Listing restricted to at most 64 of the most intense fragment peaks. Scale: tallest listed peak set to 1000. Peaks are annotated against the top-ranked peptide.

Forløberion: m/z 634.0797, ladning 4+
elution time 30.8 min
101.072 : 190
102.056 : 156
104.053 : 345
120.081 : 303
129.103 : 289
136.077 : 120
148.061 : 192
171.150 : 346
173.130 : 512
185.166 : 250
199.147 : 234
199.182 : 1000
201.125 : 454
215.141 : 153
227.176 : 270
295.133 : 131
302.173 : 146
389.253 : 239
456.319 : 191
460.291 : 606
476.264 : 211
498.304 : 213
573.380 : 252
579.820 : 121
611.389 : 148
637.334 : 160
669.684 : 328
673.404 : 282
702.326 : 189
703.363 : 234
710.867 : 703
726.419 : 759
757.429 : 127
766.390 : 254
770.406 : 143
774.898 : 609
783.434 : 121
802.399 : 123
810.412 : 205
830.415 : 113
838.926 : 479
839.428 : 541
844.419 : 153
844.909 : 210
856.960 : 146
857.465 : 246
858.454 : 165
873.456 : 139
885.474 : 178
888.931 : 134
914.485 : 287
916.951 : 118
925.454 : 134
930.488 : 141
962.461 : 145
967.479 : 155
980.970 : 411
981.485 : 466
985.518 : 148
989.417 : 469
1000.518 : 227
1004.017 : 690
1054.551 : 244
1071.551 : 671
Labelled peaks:
- 101.072: Imm-Q
- 102.056: Imm-E
- 104.053: Imm-M
- 120.081: Imm-F
- 199.182: internal-LI-28
- 215.141: internal-LT
- 227.176: internal-LI
- 389.253: y3
- 460.291: y4
- 498.304: b4
- 573.380: y5
- 579.820: y10^2
- 611.389: b5
- 637.334: y11^2
- 710.867: y12^2
- 726.419: b6
- 766.390: b13^2
- 774.898: y13^2
- 810.412: y14^2
- 830.415: y15-17^2
- 838.926: y15^2
- 839.428: y15^2 isotope
- 857.465: b7
- 914.485: b8
- 916.951: b16^2
- 980.970: b17^2
- 985.518: b9
Proposed sequence: VRELIDMGAQFDREN(deam)GQLALTR (prob. 90%)
Modifications: deamidation on N15
Formula: C107H177N33O36S
Theoretical neutral mass: 2532.2755 Da
Error: +5.6 ppm
Intensity explained: 50%
Bonds covered: 14 of 21
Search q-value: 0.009
Measured neutral mass: 2532.290 Da
Stretches of unproven order: V1-L4, E14-G16, L20-R22

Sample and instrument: Species of origin: Desulfofundulus sp. TPOSR. Recorded for this sample: strain: TPOSR (DSM 110707); genome: GCF_011393055.1; material: cells; treatment: methanol (20 mM) as electron donor; time: mid-exponential phase. Enzymatic digestion was performed using trypsin. The fragmentation method was HCD, and the measurements were made on Orbitrap Exploris 480.